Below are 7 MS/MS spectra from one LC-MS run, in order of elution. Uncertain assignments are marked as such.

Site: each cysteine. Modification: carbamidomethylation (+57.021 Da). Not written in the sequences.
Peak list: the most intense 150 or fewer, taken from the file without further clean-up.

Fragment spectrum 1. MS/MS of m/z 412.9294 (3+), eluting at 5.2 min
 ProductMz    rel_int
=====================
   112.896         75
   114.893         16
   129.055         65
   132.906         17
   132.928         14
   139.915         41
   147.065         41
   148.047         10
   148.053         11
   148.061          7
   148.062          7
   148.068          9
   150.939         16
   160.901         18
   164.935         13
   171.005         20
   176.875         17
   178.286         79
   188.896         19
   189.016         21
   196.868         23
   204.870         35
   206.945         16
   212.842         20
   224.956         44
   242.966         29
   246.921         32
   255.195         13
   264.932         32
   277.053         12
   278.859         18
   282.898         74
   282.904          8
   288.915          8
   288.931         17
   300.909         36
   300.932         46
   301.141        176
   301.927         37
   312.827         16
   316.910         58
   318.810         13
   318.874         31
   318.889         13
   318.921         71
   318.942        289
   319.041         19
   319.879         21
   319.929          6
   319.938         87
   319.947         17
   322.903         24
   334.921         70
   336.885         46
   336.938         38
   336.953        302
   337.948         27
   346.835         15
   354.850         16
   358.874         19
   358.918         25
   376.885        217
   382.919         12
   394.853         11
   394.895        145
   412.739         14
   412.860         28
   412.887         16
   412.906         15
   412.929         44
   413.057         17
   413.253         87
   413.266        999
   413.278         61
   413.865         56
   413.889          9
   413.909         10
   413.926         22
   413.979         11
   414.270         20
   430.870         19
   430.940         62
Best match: not identified
Observed mass: 1235.766 Da

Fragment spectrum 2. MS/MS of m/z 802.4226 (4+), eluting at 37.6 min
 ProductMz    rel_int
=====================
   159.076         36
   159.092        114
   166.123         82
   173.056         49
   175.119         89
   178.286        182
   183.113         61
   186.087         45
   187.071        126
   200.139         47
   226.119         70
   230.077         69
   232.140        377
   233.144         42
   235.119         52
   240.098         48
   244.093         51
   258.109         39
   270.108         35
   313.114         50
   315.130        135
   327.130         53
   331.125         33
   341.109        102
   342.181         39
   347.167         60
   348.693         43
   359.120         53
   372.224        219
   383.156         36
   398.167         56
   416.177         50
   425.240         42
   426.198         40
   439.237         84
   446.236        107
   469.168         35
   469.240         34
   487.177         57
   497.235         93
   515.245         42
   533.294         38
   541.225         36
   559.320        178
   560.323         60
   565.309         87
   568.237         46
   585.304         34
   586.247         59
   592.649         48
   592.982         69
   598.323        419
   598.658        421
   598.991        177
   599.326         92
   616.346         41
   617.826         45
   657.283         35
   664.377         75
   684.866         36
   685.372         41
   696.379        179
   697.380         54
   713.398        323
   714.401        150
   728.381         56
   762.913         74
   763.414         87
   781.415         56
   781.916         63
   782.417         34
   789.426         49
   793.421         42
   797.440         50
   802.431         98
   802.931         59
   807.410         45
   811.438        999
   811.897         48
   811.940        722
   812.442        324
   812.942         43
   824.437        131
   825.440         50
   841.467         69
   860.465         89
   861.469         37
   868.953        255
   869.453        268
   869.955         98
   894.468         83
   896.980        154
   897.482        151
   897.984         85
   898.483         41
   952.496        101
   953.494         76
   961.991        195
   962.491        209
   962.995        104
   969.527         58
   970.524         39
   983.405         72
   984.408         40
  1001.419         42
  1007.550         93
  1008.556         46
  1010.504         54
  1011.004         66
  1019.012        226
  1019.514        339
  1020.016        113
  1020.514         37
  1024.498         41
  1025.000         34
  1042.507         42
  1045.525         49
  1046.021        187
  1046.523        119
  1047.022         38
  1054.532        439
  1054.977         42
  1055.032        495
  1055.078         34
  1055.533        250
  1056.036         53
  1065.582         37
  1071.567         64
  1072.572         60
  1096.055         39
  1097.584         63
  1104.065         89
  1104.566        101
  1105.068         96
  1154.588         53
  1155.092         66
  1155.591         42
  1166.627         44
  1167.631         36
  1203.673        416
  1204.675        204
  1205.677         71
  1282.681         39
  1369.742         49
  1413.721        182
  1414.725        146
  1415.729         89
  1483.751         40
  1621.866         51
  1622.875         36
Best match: unassigned
Observed mass: 3205.661 Da

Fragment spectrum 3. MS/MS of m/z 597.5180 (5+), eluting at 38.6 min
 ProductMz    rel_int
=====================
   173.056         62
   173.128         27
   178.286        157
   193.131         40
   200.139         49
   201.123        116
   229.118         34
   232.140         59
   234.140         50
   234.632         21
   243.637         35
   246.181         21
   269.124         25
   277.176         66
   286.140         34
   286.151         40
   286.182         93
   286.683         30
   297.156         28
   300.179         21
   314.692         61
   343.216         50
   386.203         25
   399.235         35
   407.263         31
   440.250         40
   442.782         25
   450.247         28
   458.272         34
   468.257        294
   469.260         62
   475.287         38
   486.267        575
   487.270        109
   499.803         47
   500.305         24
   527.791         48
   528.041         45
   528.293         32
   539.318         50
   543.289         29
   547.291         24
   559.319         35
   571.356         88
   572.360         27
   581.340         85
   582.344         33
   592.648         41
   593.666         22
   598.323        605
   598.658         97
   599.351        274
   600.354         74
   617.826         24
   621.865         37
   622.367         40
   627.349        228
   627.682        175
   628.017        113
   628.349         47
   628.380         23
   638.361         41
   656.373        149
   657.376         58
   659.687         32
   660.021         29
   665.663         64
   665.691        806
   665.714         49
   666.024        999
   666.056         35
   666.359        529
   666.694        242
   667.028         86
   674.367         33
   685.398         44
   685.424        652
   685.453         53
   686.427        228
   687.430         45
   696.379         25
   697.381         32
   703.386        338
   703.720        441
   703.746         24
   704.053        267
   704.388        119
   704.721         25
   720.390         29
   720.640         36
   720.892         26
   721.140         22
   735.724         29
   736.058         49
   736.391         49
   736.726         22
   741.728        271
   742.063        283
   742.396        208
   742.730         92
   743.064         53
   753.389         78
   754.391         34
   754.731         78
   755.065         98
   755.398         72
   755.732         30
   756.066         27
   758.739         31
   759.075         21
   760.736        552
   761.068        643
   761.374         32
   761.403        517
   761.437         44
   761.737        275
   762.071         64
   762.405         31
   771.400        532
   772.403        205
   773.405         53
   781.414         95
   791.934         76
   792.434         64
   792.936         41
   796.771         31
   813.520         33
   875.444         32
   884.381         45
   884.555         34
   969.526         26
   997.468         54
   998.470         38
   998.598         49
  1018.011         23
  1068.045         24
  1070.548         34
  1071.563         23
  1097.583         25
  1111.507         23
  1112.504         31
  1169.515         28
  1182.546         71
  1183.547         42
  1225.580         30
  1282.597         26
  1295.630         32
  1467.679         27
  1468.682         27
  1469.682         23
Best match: not identified
Observed mass: 2982.554 Da

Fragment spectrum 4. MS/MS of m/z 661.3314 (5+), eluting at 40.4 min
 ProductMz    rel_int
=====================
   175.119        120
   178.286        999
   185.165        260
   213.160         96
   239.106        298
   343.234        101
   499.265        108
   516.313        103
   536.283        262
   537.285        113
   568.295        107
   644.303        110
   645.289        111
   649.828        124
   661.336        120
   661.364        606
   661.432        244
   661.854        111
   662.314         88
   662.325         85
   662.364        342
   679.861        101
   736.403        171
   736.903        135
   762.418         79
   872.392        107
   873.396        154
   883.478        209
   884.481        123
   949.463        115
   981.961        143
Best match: VLVM[Oxidation]YLGHAVELGTYDEVYHNPLHPYTR
Match probability: 60%
Observed mass: 3301.621 Da
Interpreted peaks: 175.119 y1, 185.165 a2, 213.160 b2, 499.265 y8++, 536.283 y4, 537.285 y4 isotope, 661.336 prec^5, 883.478 y7, 884.481 y7 isotope

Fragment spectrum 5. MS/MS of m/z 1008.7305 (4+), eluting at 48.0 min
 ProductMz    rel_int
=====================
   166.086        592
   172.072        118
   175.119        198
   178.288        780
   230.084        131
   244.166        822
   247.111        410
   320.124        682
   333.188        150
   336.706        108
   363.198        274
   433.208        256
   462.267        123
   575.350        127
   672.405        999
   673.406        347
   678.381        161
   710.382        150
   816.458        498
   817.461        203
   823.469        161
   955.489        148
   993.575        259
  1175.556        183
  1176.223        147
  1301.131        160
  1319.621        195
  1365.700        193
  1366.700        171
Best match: no confident match
Observed mass: 4030.893 Da

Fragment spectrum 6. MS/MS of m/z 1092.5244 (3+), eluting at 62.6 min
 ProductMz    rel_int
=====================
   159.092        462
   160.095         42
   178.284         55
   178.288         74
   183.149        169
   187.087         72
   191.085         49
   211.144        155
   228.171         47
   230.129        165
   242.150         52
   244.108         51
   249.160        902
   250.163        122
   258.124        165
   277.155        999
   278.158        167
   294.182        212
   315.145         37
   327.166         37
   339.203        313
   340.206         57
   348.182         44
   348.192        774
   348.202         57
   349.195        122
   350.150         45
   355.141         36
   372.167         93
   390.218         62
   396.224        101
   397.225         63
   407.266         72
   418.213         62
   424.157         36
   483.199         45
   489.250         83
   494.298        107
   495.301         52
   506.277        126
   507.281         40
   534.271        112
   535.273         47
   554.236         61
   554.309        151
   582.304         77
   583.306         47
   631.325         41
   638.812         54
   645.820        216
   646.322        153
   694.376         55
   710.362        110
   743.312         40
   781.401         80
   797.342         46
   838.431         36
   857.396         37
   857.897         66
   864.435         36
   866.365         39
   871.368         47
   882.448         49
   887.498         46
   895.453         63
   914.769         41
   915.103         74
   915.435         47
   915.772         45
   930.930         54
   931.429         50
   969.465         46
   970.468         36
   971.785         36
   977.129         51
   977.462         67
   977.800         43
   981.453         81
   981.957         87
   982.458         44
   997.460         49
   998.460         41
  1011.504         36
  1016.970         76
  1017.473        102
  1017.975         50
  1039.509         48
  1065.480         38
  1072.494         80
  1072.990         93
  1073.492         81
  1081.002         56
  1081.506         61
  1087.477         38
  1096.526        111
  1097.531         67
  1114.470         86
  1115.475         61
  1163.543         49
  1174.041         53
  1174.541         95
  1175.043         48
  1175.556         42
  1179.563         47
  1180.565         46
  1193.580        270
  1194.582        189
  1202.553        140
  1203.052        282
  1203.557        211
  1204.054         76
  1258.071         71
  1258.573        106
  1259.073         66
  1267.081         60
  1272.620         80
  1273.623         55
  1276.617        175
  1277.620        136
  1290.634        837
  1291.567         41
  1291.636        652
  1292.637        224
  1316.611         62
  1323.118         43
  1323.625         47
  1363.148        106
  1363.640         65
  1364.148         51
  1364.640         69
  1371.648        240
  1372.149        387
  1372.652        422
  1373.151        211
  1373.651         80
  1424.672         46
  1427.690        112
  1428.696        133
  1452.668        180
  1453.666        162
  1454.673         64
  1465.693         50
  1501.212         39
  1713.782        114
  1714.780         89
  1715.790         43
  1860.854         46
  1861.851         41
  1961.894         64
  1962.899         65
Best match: none found
Observed mass: 3274.551 Da

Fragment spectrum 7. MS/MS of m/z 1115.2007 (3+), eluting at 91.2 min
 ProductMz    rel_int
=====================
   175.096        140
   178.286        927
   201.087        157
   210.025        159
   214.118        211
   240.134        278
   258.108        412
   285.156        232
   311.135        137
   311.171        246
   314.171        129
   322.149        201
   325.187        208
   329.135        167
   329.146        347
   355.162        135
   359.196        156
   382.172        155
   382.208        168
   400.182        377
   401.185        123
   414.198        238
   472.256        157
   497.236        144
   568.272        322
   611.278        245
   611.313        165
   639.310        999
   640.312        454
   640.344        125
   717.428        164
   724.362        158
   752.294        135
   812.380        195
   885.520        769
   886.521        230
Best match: no peptide assigned
Observed mass: 3342.580 Da

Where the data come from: The biological material was derived from Escherichia coli. The study develops and validates false-discovery-rate estimation for protein-protein interactions identified by crosslinking mass spectrometry in E. coli. In this dataset, complexes affinity-purified from E. coli K12 strains with endogenously SPA-tagged RpoB, NusG or YacL were crosslinked with the photoactivatable crosslinker sulfo-SDA. Crosslinked peptides were separated by size exclusion and acquired per fraction in duplicate injections to map the binding site of YacL on RNA polymerase. Anti-FLAG pulldown with TEV elution; sulfo-SDA crosslinking (50-1000 µM) with UV stimulation at 365 nm; LysC/trypsin digestion; Superdex peptide SEC fractionation; nanoLC on 50 cm EASY-Spray C18; Orbitrap Fusion Lumos DDA with HCD; xiSEARCH. The sample: run type: fraction series; strain: K12; material: affinity pull-down eluate from cell lysate; genotype: SPA-tagged nusG; treatment: anti-FLAG pull-down, bait NusG; extract: sulfo-SDA crosslinked tryptic peptides, peptide size exclusion fraction; fraction: SEC fraction 06. Proteolysis was carried out with trypsin. These spectra were measured on Orbitrap Fusion Lumos.